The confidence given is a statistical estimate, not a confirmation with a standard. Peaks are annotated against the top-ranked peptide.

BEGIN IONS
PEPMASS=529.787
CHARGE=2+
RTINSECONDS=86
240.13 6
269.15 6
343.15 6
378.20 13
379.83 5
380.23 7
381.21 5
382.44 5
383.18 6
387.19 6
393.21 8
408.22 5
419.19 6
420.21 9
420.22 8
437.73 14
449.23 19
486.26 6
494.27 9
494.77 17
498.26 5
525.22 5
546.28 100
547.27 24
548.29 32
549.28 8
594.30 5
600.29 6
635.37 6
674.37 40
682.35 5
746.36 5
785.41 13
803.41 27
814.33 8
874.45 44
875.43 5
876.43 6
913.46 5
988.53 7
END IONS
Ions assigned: 546.28 -> y6 | 874.45 -> y9 | 674.37 -> y7 | 803.41 -> y8 | 449.23 -> y5 | 437.73 -> y9++ | 785.41 -> y8-H2O | 378.20 -> y4 | 494.27 -> y10++ | 393.21 -> y8-H2O++
Likeliest peptide: ALAEKPASSGK
How sure: confident, 99%
Next best: nothing close
Modified residues: none
Calculated mass: 1057.5768 Da
Matched intensity: 55%
Bonds covered: 7 of 10
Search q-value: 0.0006
Neutral mass: 1057.559 Da
Residues the ladder does not order: S8-K11

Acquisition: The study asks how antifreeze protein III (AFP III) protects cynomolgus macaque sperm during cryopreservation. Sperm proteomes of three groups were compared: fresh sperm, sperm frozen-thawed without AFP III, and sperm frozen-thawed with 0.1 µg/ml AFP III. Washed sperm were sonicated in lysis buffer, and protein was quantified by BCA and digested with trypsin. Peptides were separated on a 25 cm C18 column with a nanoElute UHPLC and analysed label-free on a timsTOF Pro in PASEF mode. Protein cleavage by trypsin. Instrument: timsTOF Pro.